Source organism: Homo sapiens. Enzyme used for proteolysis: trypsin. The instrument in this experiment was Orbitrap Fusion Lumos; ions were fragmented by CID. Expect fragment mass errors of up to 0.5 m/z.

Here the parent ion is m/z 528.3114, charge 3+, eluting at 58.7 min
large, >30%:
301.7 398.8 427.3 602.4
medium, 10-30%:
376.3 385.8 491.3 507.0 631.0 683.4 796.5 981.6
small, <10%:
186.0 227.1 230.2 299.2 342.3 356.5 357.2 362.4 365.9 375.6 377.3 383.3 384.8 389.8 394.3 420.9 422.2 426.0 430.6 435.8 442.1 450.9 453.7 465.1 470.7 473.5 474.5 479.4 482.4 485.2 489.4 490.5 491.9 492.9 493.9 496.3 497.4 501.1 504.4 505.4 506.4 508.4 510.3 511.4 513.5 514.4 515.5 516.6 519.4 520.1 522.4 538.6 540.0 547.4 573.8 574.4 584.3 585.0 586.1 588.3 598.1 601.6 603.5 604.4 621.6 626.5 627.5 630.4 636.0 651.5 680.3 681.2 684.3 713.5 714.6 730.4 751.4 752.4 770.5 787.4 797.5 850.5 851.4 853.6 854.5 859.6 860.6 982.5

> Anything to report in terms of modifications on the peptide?
Yes. What should be reported: a TMT 6/10/11-plex tag on the N-terminus and a TMT 6/10/11-plex tag on K11.

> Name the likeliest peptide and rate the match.
* (tmt)-APVEGIGQPEK(tmt), probability 0.99

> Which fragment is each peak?
y3 (602.4); b6++ (398.8); y3++ (301.7); b7++ (427.3); b8 (981.6); b5 (683.4); b6 (796.5); y1 (376.3); b8++ (491.3); y3 isotope (603.5); y2 (505.4); b3 (497.4); b4 (626.5); y5++ (394.3); b7 (853.6); b5++ (342.3); b8 isotope (982.5); b5 isotope (684.3); y5 (787.4); b6 isotope (797.5); y1 isotope (377.3); b4 isotope (627.5); b7 isotope (854.5)